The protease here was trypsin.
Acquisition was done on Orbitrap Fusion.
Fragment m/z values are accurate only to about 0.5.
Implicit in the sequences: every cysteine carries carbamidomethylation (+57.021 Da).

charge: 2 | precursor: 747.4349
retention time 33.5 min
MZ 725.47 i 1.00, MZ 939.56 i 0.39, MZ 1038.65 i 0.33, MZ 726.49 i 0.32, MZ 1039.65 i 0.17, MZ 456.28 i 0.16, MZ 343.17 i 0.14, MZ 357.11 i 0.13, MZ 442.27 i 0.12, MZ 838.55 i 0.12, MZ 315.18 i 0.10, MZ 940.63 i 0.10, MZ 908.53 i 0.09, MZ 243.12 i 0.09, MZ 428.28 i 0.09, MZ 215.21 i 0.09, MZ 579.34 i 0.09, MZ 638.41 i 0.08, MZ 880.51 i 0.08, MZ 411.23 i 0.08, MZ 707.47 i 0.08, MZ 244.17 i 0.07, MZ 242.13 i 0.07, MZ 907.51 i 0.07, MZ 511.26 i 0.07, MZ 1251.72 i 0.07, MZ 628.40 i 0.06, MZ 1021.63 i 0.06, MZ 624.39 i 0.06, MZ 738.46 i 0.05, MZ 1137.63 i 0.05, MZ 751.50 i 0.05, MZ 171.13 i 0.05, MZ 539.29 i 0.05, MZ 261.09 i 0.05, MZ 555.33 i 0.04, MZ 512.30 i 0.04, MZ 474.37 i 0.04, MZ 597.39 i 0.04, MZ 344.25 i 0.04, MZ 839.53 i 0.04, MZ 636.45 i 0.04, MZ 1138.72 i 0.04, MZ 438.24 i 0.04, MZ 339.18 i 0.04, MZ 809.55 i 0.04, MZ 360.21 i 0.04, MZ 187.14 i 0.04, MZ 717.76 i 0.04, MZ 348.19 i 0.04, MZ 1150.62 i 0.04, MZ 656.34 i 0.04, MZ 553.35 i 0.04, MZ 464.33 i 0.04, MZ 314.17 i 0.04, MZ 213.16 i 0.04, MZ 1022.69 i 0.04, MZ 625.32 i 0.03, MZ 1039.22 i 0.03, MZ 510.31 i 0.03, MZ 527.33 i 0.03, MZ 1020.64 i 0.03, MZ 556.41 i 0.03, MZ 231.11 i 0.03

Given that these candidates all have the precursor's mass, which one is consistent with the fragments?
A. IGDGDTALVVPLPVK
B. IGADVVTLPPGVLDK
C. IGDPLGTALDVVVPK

Option B, IGADVVTLPPGVLDK.

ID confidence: firm
Explained peaks: 171.13 [b2], 242.13 [b3], 339.18 [b4-H2O], 357.11 [b4], 428.28 [a5], 438.24 [b5-H2O], 456.28 [b5], 474.37 [y4], 527.33 [a6], 555.33 [b6], 628.40 [y6], 638.41 [b7-H2O], 656.34 [b7], 707.47 [y7-H2O], 725.47 [y7], 726.49 [y7 isotope], 738.46 [prec-H2O^2], 751.50 [b8-H2O], 838.55 [y8], 839.53 [y8 isotope], 939.56 [y9], 940.63 [y9 isotope], 1021.63 [y10-NH3], 1022.69 [y10-NH3 isotope], 1038.65 [y10], 1137.63 [y11], 1138.72 [y11 isotope]